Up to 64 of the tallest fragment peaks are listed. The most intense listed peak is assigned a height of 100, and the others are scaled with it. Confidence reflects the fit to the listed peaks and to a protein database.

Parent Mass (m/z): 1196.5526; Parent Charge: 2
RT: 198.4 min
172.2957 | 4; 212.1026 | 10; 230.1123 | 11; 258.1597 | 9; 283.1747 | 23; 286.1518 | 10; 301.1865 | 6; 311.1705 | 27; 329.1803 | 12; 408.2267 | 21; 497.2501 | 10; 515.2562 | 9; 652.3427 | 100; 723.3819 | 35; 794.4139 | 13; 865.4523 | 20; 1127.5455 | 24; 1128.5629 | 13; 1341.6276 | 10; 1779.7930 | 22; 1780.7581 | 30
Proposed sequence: AGTVWVNC[Carbamidomethyl]YDVFDAAAPFGGFK (high)
Modifications: carbamidomethylation on C8 | Molecular formula: C112H154N26O31S | Precursor error: -3.7 ppm | Matched intensity: 78% | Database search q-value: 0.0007 | Measured neutral mass: 2391.091 Da | Order not fixed by the main ion series: A1-T3, V6-Y9, D10-V11, F12-D13, P17-F18, G19-K22
Marked peaks:
172.2957 | 4 none; 212.1026 | 10 b3-H2O; 230.1123 | 11 b3; 258.1597 | 9 VW-CO internal; 283.1747 | 23 none; 286.1518 | 10 VW internal; 301.1865 | 6 a4; 311.1705 | 27 b4-H2O; 329.1803 | 12 b4; 408.2267 | 21 y4; 497.2501 | 10 b5-H2O; 515.2562 | 9 b5; 652.3427 | 100 y6; 723.3819 | 35 y7; 794.4139 | 13 y8; 865.4523 | 20 y9; 1127.5455 | 24 y11; 1128.5629 | 13 none; 1341.6276 | 10 y13; 1779.7930 | 22 none; 1780.7581 | 30 none

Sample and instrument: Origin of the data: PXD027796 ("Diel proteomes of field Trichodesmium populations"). Sample conditions: organism: Trichodesmium; material: colonies of mixed morphology; setting: open ocean surface, subtropical Atlantic; extract: SDS protein extract, tryptic digest. The proteins were cleaved with trypsin. Run on Q Exactive HF.